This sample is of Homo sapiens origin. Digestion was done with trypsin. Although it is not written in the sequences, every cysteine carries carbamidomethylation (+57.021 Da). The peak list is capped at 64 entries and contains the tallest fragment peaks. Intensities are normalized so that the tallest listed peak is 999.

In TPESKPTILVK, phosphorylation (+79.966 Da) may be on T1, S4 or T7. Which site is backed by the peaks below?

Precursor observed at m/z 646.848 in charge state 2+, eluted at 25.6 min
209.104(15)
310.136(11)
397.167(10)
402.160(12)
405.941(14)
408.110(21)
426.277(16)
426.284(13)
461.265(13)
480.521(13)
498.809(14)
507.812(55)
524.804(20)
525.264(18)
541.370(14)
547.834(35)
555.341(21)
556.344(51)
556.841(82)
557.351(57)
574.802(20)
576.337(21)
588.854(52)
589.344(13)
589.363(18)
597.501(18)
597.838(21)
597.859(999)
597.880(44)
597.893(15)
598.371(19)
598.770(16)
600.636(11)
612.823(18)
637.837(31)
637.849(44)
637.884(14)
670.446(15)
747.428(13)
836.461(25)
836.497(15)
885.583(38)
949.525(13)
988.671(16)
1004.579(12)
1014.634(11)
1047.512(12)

The modified site is T1, giving T(ph)PESKPTILVK. Evidence: y9++ at 507.812, y10++ at 556.344 and y8 at 885.583. Fits T1. Does not fit S4. ion(s): y9++ at 507.812, y10++ at 556.344 and y8 at 885.583 | fits: T1 | does not fit: T7.

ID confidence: confident
Fragment annotation: [(310.136, "b3-H3PO4"), (397.167, "b4-H3PO4"), (408.110, "b3"), (498.809, "y9-H2O++"), (507.812, "y9++"), (524.804, "b10-H3PO4++"), (525.264, "b5-H3PO4"), (547.834, "y10-NH3++"), (556.344, "y10++"), (597.859, "prec-H3PO4++"), (637.837, "prec-H2O++"), (670.446, "y6"), (836.461, "b8-H3PO4"), (885.583, "y8"), (949.525, "b9-H3PO4"), (1014.634, "y9"), (1047.512, "b9")]